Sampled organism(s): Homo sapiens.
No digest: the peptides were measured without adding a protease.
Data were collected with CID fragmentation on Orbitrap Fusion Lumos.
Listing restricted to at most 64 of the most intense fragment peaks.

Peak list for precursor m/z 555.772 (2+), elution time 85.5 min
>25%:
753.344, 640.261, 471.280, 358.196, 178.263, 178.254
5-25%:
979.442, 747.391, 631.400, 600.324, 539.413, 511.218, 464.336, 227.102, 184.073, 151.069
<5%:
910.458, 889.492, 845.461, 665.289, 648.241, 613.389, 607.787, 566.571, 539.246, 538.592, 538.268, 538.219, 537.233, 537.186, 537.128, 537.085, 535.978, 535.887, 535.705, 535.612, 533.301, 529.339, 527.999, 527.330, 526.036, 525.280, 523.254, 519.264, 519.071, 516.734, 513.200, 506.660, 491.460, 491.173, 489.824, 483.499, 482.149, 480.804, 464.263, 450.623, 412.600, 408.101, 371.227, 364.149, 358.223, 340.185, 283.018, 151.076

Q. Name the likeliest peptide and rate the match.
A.
#1 AEYFELPEL, high

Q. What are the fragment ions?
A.
y4	471.280
b6	753.344
b5	640.261
y3	358.196
b8	979.442
b4	511.218
y5	600.324
y6	747.391
internal-PE	227.102
y7	910.458
b3	364.149
y3-H2O	340.185

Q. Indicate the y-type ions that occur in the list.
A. y3, y4, y5, y6 and y7.